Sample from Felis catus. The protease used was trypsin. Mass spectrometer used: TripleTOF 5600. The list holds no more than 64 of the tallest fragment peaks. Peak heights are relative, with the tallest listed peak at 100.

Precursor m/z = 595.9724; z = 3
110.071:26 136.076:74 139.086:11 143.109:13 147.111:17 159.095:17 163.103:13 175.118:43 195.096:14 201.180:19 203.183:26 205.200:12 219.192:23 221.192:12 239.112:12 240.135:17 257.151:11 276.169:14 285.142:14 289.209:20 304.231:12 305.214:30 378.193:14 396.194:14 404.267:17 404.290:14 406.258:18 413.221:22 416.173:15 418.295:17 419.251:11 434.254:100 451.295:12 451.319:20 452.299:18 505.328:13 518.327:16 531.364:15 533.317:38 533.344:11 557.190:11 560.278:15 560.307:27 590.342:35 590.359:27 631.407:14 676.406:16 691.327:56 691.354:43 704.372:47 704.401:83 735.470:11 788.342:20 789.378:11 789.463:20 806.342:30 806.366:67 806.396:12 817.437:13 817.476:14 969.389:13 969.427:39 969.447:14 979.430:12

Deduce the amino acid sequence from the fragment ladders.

Precursor m/z 595.9724 at 3+ works out to 1784.895 Da neutral mass.

y series (read from the C-terminus; start 19.018, water plus a proton):
y1 175.118: +156.100 = R
y2 276.169: +101.051 = T
y3 413.221: +137.052 = H
y5 691.327: +278.106 = maybe D + Y, or F + M; order not shown
y6 806.366: +115.039 = D
y7 969.427: +163.061 = Y
Remainder from the last y ion to MH+: 816.48 = a stretch that the mass alone does not identify

b ladder as read from the N-terminus, with a proton (1.007) as the base:
b1 434.254: +433.247 = E with the terminal +304.21
b2 533.317: +99.063 = V
b3 590.342: +57.025 = G
b4 704.401: +114.059 = N
b5 817.476: +113.075 = L/I

These singly charged ions give only part of the sequence: (itraq8)-EVGNLYD[gap 278.106]HTR. I and L are not distinguished.

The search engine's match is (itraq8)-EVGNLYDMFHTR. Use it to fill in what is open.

MF accounts for the 278.106 gap (calc. 278.109).
The whole peptide comes to 1784.882 Da, against 1784.895 measured.

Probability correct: 90%
Identified fragments:
Imm-H: 110.07
Imm-Y: 136.08
y1: 175.12
internal HT: 239.11
y2: 276.17
tag ion: 305.21
y3-NH3: 396.19
a1: 406.26
y3: 413.22
internal MFH: 416.17
b1: 434.25
a2: 505.33
b2: 533.32
b3: 590.34
y5: 691.33
b4: 704.40
y6-H2O: 788.34
y6: 806.37
b11(2+): 806.40
b5: 817.48
y7: 969.43